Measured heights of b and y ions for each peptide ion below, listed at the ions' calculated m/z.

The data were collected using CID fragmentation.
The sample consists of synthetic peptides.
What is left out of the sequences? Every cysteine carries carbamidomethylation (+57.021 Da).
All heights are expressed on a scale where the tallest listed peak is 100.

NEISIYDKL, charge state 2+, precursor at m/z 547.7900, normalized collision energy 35
244.093 45 b2
260.197 5 y2
357.177 62 b3
375.224 10 y3
426.247 10 y7(2+)
444.209 9 b4
482.243 19 b8(2+)
490.769 8 y8(2+)
538.287 67 y4
557.293 3 b5
651.371 12 y5
720.356 9 b6
738.403 100 y6
835.383 9 b7
851.487 86 y7
963.478 16 b8
980.530 1 y8

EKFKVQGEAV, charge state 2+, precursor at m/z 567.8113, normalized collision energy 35
189.123 33 y2
258.145 19 b2
365.708 5 y7(2+)
375.187 24 y4
405.213 24 b3
409.232 10 b7(2+)
439.243 10 y8(2+)
473.753 57 b8(2+)
503.246 62 y5
509.272 100 b9(2+)
533.308 19 b4
602.314 19 y6
632.377 19 b5
730.409 33 y7
760.435 38 b6
877.478 95 y8
946.499 33 b8
1017.536 14 b9

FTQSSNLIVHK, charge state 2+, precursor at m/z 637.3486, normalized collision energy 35
249.123 13 b2
284.172 32 y2
377.182 7 b3
383.240 48 y3
449.261 3 y8(2+)
464.214 12 b4
496.324 53 y4
513.291 77 y9(2+)
551.246 4 b5
564.296 68 b10(2+)
609.408 23 y5
665.289 3 b6
723.451 27 y6
778.373 13 b7
810.483 45 y7
891.457 15 b8
897.515 100 y8
990.525 17 b9
1025.574 40 y9
1126.621 5 y10
1127.584 28 b10

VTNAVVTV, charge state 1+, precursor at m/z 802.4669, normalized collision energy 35
315.166 2 b3
386.203 16 b4
485.272 62 b5
584.340 100 b6
602.351 3 y6
685.388 33 b7
703.398 1 y7

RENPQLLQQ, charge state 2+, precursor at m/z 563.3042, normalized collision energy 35
275.135 34 y2
286.151 3 b2
369.698 8 b6(2+)
388.219 35 y3
400.194 25 b3
426.240 19 b7(2+)
490.270 20 b8(2+)
497.247 4 b4
501.303 16 y4
625.305 21 b5
726.414 21 y6
738.389 60 b6
840.457 3 y7
851.473 100 b7
979.532 55 b8

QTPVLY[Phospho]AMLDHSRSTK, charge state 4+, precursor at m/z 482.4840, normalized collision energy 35
230.114 4 b2
315.170 2 y8(3+)
358.196 11 y6(2+)
358.850 5 y9(3+)
382.529 21 y10(3+)
415.709 18 y7(2+)
426.235 18 b4
463.539 60 y11(3+)
472.251 51 y8(2+)
501.234 31 y12(3+)
534.257 5 y13(3+)
537.772 24 y9(2+)
539.319 7 b5
560.592 5 b14(3+)
566.608 100 y14(3+)
573.290 29 y10(2+)
594.274 4 b15(3+)
600.290 3 y15(3+)
675.302 2 b11(2+)
694.805 34 y11(2+)
715.385 1 y6
751.347 9 y12(2+)
782.348 2 b6
800.881 2 y13(2+)
853.386 2 b7

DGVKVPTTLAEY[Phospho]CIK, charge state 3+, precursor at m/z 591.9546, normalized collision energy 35
173.056 2 b2
200.613 2 b4(2+)
210.617 2 y3(2+)
250.147 3 b5(2+)
260.197 6 y2
272.124 6 b3
298.674 2 b6(2+)
332.132 8 y4(2+)
349.198 11 b7(2+)
396.654 9 y5(2+)
400.219 5 b4
420.228 11 y3
432.172 100 y6(2+)
456.263 43 b9(2+)
488.714 25 y7(2+)
491.782 77 b10(2+)
499.287 23 b5
539.238 19 y8(2+)
556.303 41 b11(2+)
638.288 4 y10(2+)
663.257 34 y4
677.818 12 b12(2+)
687.822 5 y11(2+)
697.388 7 b7
751.870 8 y12(2+)
757.833 12 b13(2+)
792.300 61 y5
798.436 28 b8
801.404 7 y13(2+)
814.375 22 b14(2+)
829.915 3 y14(2+)
863.337 52 y6
911.520 34 b9
976.421 4 y7
982.557 6 b10

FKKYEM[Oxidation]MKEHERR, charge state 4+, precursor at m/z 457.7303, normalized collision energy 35
166.114 6 y2(2+)
175.119 3 y1
276.171 6 b2
299.164 9 y4(2+)
331.220 3 y2
363.686 3 y5(2+)
378.183 6 y8(3+)
404.266 12 b3
421.197 6 y9(3+)
427.733 5 y6(2+)
475.552 9 y10(3+)
493.253 8 y7(2+)
518.250 100 y11(3+)
551.775 9 b8(2+)
560.948 20 y12(3+)
566.771 3 y8(2+)
567.329 3 b4
616.296 5 b9(2+)
631.292 5 y9(2+)
712.824 15 y10(2+)
749.347 3 b11(2+)
776.872 2 y11(2+)